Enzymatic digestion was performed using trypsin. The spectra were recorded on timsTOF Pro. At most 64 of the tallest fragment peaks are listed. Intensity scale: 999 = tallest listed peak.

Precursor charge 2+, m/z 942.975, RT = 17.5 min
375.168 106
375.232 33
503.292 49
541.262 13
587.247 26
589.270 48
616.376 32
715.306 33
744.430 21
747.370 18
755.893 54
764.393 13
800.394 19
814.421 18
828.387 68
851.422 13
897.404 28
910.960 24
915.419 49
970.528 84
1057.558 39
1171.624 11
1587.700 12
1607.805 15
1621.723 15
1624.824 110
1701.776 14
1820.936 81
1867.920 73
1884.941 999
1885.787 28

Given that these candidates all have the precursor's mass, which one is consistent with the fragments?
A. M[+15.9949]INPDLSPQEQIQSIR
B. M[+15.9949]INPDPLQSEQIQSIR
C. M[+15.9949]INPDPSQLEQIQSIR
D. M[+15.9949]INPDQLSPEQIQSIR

D, sequence M[+15.9949]INPDQLSPEQIQSIR.

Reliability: 99%
Peak labels: b3 at 375.168, y3 at 375.232, y4 at 503.292, PDQLS internal at 541.262, b5 at 587.247, y5 at 616.376, b6 at 715.306, y6 at 744.430, y13++ at 755.893, b7-CH4SO at 764.393, a7 at 800.394, b7 at 828.387, b8-CH4SO at 851.422, b8-H2O at 897.404, b8 at 915.419, y8 at 970.528, y9 at 1057.558, y14-NH3 at 1607.805, y14 at 1624.824, precursor at 1884.941